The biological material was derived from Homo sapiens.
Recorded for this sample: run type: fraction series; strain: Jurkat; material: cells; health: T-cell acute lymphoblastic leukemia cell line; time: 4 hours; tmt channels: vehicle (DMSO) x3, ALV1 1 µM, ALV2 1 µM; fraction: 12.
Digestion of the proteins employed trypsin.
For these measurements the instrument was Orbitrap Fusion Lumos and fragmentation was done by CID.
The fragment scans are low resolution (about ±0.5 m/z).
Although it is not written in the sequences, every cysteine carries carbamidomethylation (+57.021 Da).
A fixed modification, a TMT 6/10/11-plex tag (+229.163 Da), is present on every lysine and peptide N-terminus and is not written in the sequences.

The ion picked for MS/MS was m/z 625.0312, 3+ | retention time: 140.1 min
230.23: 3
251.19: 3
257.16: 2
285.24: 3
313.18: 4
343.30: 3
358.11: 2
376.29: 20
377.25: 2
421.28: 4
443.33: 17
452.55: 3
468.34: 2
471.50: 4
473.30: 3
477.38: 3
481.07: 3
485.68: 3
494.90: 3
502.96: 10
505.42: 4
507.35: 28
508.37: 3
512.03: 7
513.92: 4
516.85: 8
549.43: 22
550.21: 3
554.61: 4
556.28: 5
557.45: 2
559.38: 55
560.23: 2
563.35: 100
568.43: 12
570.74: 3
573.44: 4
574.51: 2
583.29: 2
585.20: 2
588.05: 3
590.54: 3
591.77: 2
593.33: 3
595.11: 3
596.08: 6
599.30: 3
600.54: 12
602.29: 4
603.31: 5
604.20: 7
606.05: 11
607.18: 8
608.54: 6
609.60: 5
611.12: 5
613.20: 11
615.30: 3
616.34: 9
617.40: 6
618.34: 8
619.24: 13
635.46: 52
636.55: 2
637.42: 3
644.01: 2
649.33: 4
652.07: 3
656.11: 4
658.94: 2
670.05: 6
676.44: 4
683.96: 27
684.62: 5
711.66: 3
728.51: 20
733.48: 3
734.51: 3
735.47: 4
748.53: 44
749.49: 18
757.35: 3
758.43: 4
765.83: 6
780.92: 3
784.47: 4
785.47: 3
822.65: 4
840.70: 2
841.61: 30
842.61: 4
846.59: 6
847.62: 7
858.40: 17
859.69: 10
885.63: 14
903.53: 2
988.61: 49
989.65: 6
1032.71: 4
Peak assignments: 376.29 (y1), 507.35 (y2), 635.46 (y3), 748.53 (y4), 885.63 (y5), 1032.71 (y6), 516.85 (y6^2+), 573.44 (y7^2+), 343.30 (b1), 600.54 (b3), 728.51 (b4), 841.61 (b5), 988.61 (b6), 563.35 (b7^2+), 683.96 (b9^2+), 618.34 (y3-NH3), 443.33 (y5^2+ or a2), 619.24 (p-H2O^3+), 377.25 (y1 isotope), 508.37 (y2 isotope), 636.55 (y3 isotope), 842.61 (b5 isotope), 989.65 (b6 isotope)
Candidate: LQEQIFHLQMK
Chance of being right: 0.99
Chemical formula: C80[13C]8H143N19[15N]2O21S
Calculated mass: 1872.0697 Da
Precursor mass error: +1.1 ppm
Explained intensity: 53%
Bond coverage: 9 of 10
From protein: E3 ubiquitin-protein ligase Jade-2 (JADE2, Q9NQC1)
Neutral mass: 1872.072 Da